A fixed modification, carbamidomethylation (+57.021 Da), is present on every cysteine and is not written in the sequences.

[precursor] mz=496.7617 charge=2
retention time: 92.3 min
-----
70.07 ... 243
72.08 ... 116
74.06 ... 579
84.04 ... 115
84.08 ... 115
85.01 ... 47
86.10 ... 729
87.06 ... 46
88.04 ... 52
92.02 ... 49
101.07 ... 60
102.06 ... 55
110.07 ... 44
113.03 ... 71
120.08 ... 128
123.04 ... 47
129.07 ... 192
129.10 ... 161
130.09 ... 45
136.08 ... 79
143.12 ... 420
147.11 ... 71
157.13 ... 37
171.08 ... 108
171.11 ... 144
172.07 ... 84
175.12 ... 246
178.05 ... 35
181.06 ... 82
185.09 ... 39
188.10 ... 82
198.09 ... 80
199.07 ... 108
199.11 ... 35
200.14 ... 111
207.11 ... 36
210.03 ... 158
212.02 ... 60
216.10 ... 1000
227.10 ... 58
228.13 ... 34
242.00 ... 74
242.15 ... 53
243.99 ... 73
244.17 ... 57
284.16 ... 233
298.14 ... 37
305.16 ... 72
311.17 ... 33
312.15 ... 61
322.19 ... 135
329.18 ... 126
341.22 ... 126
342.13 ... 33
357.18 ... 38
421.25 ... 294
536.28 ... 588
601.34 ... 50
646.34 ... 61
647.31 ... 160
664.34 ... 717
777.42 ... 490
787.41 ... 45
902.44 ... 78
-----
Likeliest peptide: TNIQDVFR
Certainty: 99%
Calculated mass: 991.5087 Da
Precursor error: +0.2 ppm
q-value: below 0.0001
Fragment assignments:
216.10 → b2
86.10 → Imm-L/I
664.34 → y5
536.28 → y4
74.06 → a1
777.42 → y6
421.25 → y3
175.12 → y1
647.31 → y5-NH3
322.19 → y2
120.08 → Imm-F
329.18 → b3
72.08 → Imm-V
84.04 → Imm-Q-NH3
200.14 → internal-NI-CO
199.07 → b2-NH3
188.10 → a2
198.09 → b2-H2O
305.16 → y2-NH3
312.15 → b3-NH3
646.34 → y5-H2O
101.07 → Imm-Q
242.15 → internal-IQ
88.04 → Imm-D
87.06 → Imm-N
357.18 → internal-IQD
228.13 → internal-NI
311.17 → b3-H2O

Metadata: The sample was taken from Drosophila melanogaster. Peptides were produced with trypsin as the protease. Mass spectrometer used: Q Exactive.